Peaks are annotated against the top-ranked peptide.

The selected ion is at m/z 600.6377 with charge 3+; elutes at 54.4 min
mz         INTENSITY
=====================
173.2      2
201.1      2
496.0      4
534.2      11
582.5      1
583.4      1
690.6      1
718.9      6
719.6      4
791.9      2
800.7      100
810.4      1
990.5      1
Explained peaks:
ion	m/z
y8	990.5
y8++	496.0
y12++	718.9
y13++	800.7
y13+++	534.2
b2	201.1
b7	810.4
Putative peptide: SIYGNKFPDENFQLK
Estimated probability: 0.90
Modifications: none | Theoretical neutral mass: 1798.8890 Da | Error: +1.3 ppm | Bond coverage: 3 of 14

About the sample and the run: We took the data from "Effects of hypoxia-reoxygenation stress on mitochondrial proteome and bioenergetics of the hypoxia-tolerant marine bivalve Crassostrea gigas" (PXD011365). This one is from Magallana gigas. Sample conditions: material: gill mitochondria. Proteolytic enzyme: trypsin. The experiment used CID for fragmentation. The fragment scans are low resolution (about ±0.5 m/z).